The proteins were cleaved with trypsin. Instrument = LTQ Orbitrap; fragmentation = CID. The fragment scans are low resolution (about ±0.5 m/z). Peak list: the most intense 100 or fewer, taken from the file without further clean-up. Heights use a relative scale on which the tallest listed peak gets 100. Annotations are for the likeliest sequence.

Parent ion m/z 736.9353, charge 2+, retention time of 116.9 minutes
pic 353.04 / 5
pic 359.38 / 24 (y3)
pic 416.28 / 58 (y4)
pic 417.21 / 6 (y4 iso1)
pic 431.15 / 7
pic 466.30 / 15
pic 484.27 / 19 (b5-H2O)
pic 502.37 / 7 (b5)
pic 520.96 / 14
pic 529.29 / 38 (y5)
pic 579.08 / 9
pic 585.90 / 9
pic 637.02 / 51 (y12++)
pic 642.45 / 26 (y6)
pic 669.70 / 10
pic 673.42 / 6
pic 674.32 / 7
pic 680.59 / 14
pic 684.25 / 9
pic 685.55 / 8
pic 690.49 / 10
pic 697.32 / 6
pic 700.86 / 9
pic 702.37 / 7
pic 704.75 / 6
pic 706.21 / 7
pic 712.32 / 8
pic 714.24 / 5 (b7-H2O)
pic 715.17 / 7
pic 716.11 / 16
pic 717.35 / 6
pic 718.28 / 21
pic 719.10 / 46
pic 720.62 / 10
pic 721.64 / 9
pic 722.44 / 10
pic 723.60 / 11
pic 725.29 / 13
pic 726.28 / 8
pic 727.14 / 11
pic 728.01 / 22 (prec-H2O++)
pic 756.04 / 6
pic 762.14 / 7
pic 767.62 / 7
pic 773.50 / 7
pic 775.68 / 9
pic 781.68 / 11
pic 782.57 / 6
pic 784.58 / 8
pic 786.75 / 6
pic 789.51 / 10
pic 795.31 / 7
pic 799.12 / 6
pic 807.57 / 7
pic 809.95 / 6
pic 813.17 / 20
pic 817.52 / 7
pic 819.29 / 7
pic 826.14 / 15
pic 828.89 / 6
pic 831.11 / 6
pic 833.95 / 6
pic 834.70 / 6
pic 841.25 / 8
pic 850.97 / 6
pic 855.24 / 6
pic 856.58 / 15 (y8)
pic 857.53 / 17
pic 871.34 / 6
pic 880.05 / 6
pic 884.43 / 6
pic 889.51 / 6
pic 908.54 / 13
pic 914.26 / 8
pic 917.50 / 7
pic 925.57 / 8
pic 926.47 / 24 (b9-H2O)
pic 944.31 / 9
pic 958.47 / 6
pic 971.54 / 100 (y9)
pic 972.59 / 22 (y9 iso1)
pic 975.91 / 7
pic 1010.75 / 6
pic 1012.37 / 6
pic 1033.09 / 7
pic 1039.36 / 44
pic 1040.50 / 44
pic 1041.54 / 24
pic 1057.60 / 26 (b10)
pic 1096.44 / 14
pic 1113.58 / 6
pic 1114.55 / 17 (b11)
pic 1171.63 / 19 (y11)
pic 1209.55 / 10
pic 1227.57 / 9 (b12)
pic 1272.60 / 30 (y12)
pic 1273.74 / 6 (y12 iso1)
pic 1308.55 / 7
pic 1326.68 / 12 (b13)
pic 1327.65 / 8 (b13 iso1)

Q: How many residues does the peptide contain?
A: Length: 14 residues.

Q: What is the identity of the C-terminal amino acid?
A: Lysine, i.e. K.

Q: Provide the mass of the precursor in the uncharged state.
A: The m/z less the proton mass (1.00728), all multiplied by 2, is 1471.856 Da.

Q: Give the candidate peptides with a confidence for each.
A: SITSIDDVLIGLVK (prob. 99%)

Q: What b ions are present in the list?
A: b5, b10, b11, b12 and b13.